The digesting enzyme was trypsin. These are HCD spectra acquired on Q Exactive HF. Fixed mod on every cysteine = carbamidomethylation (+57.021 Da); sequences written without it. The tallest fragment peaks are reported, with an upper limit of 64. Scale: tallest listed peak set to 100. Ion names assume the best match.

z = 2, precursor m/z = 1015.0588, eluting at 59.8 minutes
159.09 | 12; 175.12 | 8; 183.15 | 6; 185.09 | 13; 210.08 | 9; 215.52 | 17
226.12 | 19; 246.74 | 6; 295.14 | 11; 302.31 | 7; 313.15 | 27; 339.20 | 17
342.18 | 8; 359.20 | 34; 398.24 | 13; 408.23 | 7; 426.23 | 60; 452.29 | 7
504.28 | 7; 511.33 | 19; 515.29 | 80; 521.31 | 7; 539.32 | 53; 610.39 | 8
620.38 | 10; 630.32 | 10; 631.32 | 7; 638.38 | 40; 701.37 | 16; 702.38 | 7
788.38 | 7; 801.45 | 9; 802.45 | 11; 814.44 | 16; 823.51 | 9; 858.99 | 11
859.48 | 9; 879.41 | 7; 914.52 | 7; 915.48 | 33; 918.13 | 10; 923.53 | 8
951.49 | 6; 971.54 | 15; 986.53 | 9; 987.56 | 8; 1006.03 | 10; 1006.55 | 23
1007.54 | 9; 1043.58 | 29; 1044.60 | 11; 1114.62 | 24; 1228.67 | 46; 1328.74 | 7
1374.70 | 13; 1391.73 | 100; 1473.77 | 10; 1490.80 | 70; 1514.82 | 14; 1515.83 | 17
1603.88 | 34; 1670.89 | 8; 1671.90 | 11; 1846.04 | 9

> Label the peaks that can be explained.
175.12	y1+
359.20	y3+
515.29	y5+
630.32	y6+
701.37	y7+
814.44	y8+
1043.58	y10+
1228.67	y12+
1391.73	y13+
1490.80	y14+
1603.88	y15+
802.45	y15++
858.99	y16++
971.54	y18++
185.09	b2+
313.15	b3+
426.23	b4+
539.32	b5+
638.38	b6+
801.45	b7+
915.48	b8+
986.53	b9+
1114.62	b10+
1328.74	b12+
1514.82	b14+
1670.89	b16+
342.18	y3-NH3+
1374.70	y13-NH3+
1473.77	y14-NH3+
914.52	y17-NH3++
295.14	b3-H2O+
408.23	b4-H2O+
521.31	b5-H2O+
620.38	b6-H2O+
398.24	a4+
511.33	a5+
610.39	a6+
1006.03	p-H2O++
1006.55	p-NH3++
226.12	internal-PQ
339.20	internal-PQL
452.29	internal-PQLL
1515.83	b14+ isotope
1671.90	b16+ isotope

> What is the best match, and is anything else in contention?
SPQLLVYNAKTLADGVPSR, 99%

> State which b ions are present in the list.
b2, b3, b4, b5, b6, b7, b8, b9, b10, b12, b14 and b16.

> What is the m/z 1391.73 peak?
At m/z 1391.73 the ion is y13+, which denotes the last 13 residues (YNAKTLADGVPSR), charge 1+.